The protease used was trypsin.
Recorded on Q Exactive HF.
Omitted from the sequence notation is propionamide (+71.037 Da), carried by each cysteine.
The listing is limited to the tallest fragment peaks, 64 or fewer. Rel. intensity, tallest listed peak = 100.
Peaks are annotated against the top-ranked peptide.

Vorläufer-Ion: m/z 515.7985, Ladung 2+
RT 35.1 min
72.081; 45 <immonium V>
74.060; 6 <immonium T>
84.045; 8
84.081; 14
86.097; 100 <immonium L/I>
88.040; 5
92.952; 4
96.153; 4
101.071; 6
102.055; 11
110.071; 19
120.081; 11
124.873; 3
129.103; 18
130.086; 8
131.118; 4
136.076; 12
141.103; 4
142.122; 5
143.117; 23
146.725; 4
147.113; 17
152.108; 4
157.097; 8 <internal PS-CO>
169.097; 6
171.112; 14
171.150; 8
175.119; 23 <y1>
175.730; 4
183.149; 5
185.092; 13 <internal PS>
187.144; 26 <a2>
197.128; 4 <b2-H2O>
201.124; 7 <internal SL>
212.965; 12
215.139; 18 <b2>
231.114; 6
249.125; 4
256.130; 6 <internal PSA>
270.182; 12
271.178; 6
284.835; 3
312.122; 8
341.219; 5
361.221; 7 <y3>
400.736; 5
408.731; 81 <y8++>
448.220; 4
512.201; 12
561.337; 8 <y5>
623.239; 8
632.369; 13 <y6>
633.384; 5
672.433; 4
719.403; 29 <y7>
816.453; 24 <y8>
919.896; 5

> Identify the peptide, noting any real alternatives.
LTPSASLSVR
Match confidence: very strong, 99%
Could also be: none in contention

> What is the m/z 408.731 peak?
The ion at m/z 408.731 is y8++, corresponding to the last 8 residues (PSASLSVR), charge 2+.

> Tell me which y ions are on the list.
y1, y3, y5, y6, y7 and y8.

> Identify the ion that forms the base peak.
The m/z 86.097 peak is immonium L/I, meaning the immonium ion of leucine or isoleucine.